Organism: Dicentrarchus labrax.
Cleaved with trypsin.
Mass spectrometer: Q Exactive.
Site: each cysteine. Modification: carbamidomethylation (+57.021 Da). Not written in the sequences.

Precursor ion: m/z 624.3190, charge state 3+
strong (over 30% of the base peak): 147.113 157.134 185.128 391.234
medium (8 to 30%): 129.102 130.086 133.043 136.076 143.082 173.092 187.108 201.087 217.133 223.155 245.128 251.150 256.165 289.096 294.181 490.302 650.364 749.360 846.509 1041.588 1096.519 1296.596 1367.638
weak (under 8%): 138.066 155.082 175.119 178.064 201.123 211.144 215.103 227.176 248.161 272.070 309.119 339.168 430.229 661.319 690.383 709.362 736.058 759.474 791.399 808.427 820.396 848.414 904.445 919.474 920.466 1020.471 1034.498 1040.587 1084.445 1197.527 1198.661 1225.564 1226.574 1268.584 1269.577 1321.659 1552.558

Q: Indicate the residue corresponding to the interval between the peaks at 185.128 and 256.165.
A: Subtraction gives 71.037, which matches the residue mass of alanine (A) (71.037).

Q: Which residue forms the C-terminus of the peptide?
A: Lysine [K].

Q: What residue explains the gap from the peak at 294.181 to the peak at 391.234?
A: Subtraction gives 97.053, which matches the residue mass of proline (P) (97.053).

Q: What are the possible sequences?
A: LAAECQSAGHSGVLVPFK
Probability: 0.99

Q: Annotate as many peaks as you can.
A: 147.113 y1; 294.181 y2; 391.234 y3; 490.302 y4; 759.474 y7; 846.509 y8; 1040.587 y10; 1198.661 y12; 185.128 b2; 256.165 b3; 129.102 y1-H2O; 130.086 y1-NH3; 157.134 a2; 143.082 int. AA; 173.092 int. AE-CO; 201.087 int. AE; 217.133 int. PF-CO; 245.128 int. PF; 289.096 int. CQ; 133.043 Imm-C(cam); 1041.588 y10 iso1

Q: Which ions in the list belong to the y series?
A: y1, y2, y3, y4, y7, y8, y10 and y12.